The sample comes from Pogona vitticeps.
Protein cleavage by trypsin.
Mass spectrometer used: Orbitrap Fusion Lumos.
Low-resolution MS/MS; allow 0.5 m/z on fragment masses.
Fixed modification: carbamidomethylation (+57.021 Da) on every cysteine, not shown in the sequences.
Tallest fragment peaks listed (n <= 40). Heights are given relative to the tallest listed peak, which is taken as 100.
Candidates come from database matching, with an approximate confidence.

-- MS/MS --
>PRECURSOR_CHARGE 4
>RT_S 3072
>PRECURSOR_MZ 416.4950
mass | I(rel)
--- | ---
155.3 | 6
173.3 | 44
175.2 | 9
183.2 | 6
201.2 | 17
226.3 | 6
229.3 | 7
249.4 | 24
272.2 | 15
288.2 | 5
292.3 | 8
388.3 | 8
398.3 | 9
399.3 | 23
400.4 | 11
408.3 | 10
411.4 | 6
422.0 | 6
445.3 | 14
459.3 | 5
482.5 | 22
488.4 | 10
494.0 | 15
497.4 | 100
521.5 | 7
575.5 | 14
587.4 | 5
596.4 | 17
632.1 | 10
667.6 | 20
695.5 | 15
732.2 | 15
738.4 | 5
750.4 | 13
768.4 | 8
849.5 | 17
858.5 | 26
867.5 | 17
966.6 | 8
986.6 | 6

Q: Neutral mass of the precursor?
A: The calculation (m/z − 1.00728) × 4 returns 1661.951 Da.

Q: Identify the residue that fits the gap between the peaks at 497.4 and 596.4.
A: The residue matching the gap of 99.0 is valine (V), residue mass 99.1.

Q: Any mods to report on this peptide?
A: No modification to report.

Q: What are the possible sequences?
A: TVEALYKYVVPKPR (confidence 0.99)

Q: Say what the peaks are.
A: y1 175.2 | y2 272.2 | y3 400.4 | y4 497.4 | y4++ 249.4 | y5 596.4 | y6 695.5 | y7 858.5 | y8 986.6 | y8++ 494.0 | y9++ 575.5 | y10++ 632.1 | y11++ 667.6 | y11+++ 445.3 | y12++ 732.2 | y12+++ 488.4 | y13+++ 521.5 | b2 201.2 | b2-H2O 183.2 | a2 173.3

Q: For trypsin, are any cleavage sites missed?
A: Missed cleavage count: 1; located after K7.

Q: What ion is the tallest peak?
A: The annotation at m/z 497.4 is y4, which stands for the last 4 residues (PKPR), charge 1+.

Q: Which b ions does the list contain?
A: b2.